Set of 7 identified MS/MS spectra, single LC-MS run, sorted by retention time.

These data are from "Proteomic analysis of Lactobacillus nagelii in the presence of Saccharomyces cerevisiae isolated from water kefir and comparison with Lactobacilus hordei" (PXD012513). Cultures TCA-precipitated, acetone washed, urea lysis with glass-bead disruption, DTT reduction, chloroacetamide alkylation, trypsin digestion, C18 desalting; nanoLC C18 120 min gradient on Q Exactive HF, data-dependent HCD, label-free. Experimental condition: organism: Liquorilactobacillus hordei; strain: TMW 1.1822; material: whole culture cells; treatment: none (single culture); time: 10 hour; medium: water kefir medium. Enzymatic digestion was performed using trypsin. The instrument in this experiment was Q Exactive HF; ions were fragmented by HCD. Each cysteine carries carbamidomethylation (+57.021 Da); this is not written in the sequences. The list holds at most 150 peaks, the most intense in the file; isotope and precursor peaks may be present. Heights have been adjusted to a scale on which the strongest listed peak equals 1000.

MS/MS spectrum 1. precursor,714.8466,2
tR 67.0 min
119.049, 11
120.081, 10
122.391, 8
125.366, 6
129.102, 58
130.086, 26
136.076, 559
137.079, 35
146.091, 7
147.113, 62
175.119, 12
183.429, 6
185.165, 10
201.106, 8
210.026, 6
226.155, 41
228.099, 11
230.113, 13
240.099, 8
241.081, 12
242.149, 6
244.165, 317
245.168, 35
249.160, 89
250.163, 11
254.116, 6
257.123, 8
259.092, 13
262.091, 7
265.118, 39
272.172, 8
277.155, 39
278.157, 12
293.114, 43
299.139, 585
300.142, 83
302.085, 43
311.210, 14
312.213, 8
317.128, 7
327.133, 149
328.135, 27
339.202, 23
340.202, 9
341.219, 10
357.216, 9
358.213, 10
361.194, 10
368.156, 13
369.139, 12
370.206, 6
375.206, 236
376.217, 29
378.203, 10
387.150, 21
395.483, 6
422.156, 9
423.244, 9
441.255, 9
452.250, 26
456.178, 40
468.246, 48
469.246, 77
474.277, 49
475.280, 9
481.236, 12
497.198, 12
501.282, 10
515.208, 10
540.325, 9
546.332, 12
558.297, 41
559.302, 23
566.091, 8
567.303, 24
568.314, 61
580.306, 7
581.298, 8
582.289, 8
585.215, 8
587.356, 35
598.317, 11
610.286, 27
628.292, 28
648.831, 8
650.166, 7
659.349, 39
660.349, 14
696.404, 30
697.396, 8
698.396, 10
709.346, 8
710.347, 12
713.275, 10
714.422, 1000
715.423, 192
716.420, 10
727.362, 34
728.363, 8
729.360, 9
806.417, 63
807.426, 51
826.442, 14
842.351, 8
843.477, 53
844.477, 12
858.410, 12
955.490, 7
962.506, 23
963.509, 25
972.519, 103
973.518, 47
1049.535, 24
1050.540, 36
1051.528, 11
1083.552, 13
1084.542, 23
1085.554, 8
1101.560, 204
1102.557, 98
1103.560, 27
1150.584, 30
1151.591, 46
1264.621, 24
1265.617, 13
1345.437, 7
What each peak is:
y1 +K 147.11
y2 +P 244.17
y3 +M 375.21
y4 +V 474.28
y5 +L 587.36
y6++ +Q 358.21
y7 +Q 843.48
y8 +E 972.52
y9 +E 1101.56
y10 +Y 1264.62
b2 +YY 327.13
b3 +E 456.18
b4 +E 585.22
y1-H2O 129.10
y1-NH3 130.09
y2-H2O 226.16
y6-NH3 698.40
y7-NH3 826.44
y8-NH3 955.49
y9-H2O 1083.55
y9-NH3 1084.54
a2 299.14
internal EE-H2O 241.08
internal QL 242.15
internal QQ 257.12
internal EE 259.09
internal YE-CO 265.12
internal YE 293.11
internal QLV 341.22
internal EEQ-H2O 369.14
internal QQL 370.21
internal EEQ 387.15
internal YEE 422.16
internal LVMP 441.26
internal EEQQ 515.21
immonium Y 136.08
immonium Y isotope 137.08
y2 isotope 245.17
a2 isotope 300.14
b2 isotope 328.14
y4 isotope 475.28
y7 isotope 844.48
y8 isotope 973.52
y9-NH3 isotope 1085.55
y9 isotope 1102.56
y9 2nd isotope 1103.56
y10 isotope 1265.62
ID: YYEEQQLVMPK picked at isotope +1
Confidence: very high
Formula: C65H98N14O20S
From protein: MerR family transcriptional regulator (BSQ49_07690, A0A3Q8CT41)

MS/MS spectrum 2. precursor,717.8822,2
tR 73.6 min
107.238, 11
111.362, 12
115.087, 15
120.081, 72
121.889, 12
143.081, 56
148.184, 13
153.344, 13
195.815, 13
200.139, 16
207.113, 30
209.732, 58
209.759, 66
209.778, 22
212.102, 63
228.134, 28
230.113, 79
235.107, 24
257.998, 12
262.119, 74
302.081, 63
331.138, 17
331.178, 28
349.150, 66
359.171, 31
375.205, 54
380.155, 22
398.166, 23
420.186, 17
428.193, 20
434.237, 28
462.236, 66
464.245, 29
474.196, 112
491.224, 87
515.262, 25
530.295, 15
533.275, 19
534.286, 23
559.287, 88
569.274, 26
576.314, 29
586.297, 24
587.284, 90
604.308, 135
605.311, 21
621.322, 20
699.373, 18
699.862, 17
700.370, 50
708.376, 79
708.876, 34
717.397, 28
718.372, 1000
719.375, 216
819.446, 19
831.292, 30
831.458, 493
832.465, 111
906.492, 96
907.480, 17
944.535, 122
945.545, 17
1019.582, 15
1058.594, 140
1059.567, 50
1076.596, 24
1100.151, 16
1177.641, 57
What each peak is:
y4 464.25
y7 +ELI 819.45
y8 +S 906.49
y9 +I 1019.58
y10 +G 1076.60
y11 +T 1177.64
y10-H2O 1058.59
y10-NH3 1059.57
y10-NH3++ 530.30
b4-NH3 398.17
precursor-H2O++ 708.38
precursor-H2O++ isotope 708.88
ID: QQTGISELITTSR picked at isotope +1
Confidence: high
Formula: C59H104N18O23
From protein: Ribosome biogenesis GTPase YqeH (BSQ49_07870, A0A3Q8CCL2)

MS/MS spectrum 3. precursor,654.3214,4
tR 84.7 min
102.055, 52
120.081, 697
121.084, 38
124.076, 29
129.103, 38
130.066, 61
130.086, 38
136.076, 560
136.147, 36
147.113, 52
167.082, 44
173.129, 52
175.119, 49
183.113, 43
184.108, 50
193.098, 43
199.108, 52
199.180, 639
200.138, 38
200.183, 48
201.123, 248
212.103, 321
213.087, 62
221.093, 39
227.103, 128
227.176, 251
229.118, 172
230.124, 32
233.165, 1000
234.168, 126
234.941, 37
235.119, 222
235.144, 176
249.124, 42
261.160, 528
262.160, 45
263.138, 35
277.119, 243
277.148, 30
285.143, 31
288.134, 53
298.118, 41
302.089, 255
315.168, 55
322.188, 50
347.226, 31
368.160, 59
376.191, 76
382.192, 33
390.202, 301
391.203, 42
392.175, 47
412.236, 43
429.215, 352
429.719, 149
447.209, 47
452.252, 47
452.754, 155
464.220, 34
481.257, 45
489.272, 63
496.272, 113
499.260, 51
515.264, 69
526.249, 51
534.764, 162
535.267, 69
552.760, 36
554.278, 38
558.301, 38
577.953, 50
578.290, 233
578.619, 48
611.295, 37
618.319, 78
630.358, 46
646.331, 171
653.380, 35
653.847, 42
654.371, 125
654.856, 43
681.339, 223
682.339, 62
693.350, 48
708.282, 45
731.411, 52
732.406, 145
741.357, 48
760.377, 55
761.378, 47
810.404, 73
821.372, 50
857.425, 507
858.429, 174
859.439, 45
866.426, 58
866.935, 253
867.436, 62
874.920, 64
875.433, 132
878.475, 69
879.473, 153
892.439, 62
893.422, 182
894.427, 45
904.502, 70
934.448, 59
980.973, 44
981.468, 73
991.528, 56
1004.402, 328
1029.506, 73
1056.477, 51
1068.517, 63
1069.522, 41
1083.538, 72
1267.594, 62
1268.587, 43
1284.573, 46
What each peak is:
y1 +K 147.11
y3 +HQ 412.24
y4 +S 499.26
y5 +F 646.33
y6 +N 760.38
y7 +P 857.43
y7++ 429.22
y9 +PN 1068.52
y9++ 534.76
y15++ 874.92
y17++ +PD 980.97
b2 +LF 261.16
b3 +E 390.20
b4 +V 489.27
y1-H2O 129.10
y1-NH3 130.09
y4-H2O 481.26
y9-NH3++ 526.25
y15-NH3++ 866.43
a2 233.17
internal PHFVAE 681.34
immonium E 102.06
immonium F 120.08
immonium Y 136.08
immonium F isotope 121.08
a2 isotope 234.17
b2 isotope 262.16
b3 isotope 391.20
y7++ isotope 429.72
y9++ isotope 535.27
internal PHFVAE isotope 682.34
y6 isotope 761.38
y7 isotope 858.43
y7 2nd isotope 859.44
y15-NH3++ isotope 866.94
y15-NH3++ 2nd isotope 867.44
y17++ isotope 981.47
y9 isotope 1069.52
ID: LFEVYPDPHFVAEPNPNFSHQK picked at isotope +2
Confidence: very high
Formula: C123H170N30O34
From protein: D-alanyl-D-alanine dipeptidase (BSQ49_03245, A0A3Q8CSH4)

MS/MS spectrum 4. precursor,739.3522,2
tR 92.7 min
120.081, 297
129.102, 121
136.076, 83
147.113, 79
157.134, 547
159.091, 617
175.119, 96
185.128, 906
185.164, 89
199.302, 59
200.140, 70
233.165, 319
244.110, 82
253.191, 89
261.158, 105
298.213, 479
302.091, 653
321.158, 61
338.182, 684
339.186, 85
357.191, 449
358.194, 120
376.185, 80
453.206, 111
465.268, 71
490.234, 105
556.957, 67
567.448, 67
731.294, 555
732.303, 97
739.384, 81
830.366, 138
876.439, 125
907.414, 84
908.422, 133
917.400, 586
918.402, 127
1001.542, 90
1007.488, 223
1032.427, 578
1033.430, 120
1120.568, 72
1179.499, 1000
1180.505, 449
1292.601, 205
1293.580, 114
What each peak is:
y1 +R 175.12
y2 +Y 338.18
y3 +D 453.21
y5 +YD 731.29
y6 +V 830.37
y7 +S 917.40
y8 +D 1032.43
y9 +F 1179.50
y10 +I 1292.60
b2 +AL 185.13
b3 +I 298.21
y2-NH3 321.16
a2 157.13
internal IF-CO 233.17
internal IF 261.16
internal IFD 376.19
immonium F 120.08
immonium Y 136.08
y2 isotope 339.19
y5 isotope 732.30
y7 isotope 918.40
y8 isotope 1033.43
y9 isotope 1180.51
ID: ALIFDSVYDDYR picked at isotope +1
Confidence: very high
Formula: C68H97N15O22

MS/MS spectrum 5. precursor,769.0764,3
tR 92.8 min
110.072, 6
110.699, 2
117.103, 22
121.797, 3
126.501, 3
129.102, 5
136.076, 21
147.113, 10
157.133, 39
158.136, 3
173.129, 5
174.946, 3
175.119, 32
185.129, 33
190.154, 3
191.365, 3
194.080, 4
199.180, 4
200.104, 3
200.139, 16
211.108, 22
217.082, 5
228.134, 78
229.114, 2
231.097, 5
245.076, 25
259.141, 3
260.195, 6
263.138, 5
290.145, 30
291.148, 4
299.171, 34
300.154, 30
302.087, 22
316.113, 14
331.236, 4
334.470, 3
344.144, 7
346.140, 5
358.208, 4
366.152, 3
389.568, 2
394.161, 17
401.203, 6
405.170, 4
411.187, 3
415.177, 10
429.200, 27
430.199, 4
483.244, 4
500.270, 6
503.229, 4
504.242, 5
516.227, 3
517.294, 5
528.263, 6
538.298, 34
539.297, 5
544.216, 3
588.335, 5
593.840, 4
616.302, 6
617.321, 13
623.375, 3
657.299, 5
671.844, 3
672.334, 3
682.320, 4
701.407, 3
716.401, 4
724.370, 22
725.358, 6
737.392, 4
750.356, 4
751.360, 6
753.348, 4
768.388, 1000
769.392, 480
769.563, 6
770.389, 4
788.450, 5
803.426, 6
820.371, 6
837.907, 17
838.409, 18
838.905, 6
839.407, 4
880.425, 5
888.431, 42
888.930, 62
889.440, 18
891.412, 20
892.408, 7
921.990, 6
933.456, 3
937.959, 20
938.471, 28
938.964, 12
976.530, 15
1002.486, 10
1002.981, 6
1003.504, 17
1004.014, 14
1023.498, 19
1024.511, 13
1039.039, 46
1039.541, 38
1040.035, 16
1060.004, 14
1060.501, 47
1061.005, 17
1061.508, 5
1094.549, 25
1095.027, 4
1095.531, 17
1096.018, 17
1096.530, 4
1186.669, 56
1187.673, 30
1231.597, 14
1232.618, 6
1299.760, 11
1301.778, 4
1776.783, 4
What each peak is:
y1 +K 147.11
y2 +L 260.20
y3 +A 331.24
y5 +AD 517.29
y6 +A 588.34
y7 +L 701.41
y8 +S 788.45
y10 +ST 976.53
y12 +PI 1186.67
y12++ 593.84
y13 +L 1299.76
y18++ 921.99
y19++ +Y 1003.50
y20++ +A 1039.04
b2 +VQ 228.13
b3 +A 299.17
b9++ 503.23
y1-H2O 129.10
y5-NH3 500.27
y21-NH3++ 1094.55
b2-NH3 211.11
b14-NH3++ 750.36
a2 200.14
internal DAL 300.15
immonium H 110.07
immonium Y 136.08
y19++ isotope 1004.01
y20++ isotope 1039.54
y20++ 2nd isotope 1040.04
y12 isotope 1187.67
ID: VQAYSSMTHLPISTSLAADALK picked at isotope +1
Confidence: high
Formula: C101H166N26O33S
From protein: Chromosomal replication initiator protein DnaA (dnaA, A0A3Q8CAL0)

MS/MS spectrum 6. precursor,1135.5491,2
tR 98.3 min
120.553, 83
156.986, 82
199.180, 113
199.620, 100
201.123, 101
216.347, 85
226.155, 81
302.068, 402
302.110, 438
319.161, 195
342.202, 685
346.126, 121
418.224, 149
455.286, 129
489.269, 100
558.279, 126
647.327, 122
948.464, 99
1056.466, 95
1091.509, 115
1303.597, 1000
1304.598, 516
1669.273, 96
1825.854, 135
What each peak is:
y3 +DGK 319.16
y4 +V 418.22
y6 +TQ 647.33
y10 1091.51
y12 +PD 1303.60
b3 +LID 342.20
b4 +I 455.29
a2 199.18
internal VT 201.12
internal IDIF 489.27
y12 isotope 1304.60
ID: LIDIFNSYPDSEEVTQVDGK picked at isotope +1
Confidence: high
Formula: C100H153N23O37
From protein: CRISPR-associated endonuclease Cas9 (cas9, A0A3S6QW27)

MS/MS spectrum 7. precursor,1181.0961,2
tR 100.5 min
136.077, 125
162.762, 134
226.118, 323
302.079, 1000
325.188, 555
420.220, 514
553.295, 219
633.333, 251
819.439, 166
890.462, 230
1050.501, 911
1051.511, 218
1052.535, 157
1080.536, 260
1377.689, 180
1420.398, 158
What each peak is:
y4 420.22
y6 +NV 633.33
y8 +SV 819.44
y9 +A 890.46
y10 +C 1050.50
y13 +DLV 1377.69
y20++ 1080.54
internal PQ 226.12
internal PQV 325.19
internal PQVLD 553.30
y10 isotope 1051.51
ID: SLPQVLDETDLVCASVNVGSTR picked at isotope +1
Confidence: high
Formula: C98H166N28O37S
From protein: UPF0210 protein BSQ49_00315 (BSQ49_00315, A0A3Q8CKZ9)